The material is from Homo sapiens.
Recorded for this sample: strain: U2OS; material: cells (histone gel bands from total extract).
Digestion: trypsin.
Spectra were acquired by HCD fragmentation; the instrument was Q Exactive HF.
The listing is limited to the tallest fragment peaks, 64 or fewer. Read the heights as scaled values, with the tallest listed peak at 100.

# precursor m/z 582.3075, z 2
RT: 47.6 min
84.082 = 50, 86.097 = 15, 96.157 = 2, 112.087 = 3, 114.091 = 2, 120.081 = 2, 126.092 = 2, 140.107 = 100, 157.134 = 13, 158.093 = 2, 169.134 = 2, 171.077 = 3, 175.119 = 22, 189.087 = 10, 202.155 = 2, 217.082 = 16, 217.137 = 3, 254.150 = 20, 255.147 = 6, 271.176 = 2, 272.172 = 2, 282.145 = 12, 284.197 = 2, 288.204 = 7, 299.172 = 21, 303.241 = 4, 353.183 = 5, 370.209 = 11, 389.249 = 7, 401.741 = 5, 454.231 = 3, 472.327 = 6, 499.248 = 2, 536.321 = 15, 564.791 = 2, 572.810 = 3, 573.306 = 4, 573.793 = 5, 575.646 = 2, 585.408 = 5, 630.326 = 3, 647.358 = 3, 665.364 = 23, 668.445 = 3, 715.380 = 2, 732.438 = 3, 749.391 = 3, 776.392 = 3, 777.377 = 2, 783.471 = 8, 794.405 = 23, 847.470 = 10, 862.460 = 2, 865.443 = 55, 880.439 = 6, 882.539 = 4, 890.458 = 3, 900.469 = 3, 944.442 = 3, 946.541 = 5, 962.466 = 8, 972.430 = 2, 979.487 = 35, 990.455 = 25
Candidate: K[+56.0262]NAEEFTLR, 90%
Mods: propionylation on K1 | Formula: C51H82N14O17 | Calculated monoisotopic mass: 1162.5982 Da | Precursor mass error: +1.9 ppm | Explained intensity: 47% | Cleavages seen: 8 of 8 | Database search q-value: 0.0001 | Observed mass: 1162.600 Da
Peaks accounted for:
- 865.44: y7+
- 979.49: y8+
- 794.41: y6+
- 665.36: y5+
- 175.12: y1+
- 299.17: b2+
- 86.10: immonium L/I
- 536.32: y4+
- 157.13: a1+
- 282.15: b2-NH3+
- 370.21: b3+
- 962.47: y8-NH3+
- 389.25: y3+
- 288.20: y2+
- 353.18: b3-NH3+
- 573.79: p-NH3++
- 573.31: p-H2O++
- 112.09: immonium R-NH3
- 776.39: y6-H2O+
- 647.36: y5-H2O+
- 777.38: y6-NH3+
- 271.18: a2+
- 158.09: y1-NH3+
- 499.25: b4+
- 120.08: immonium F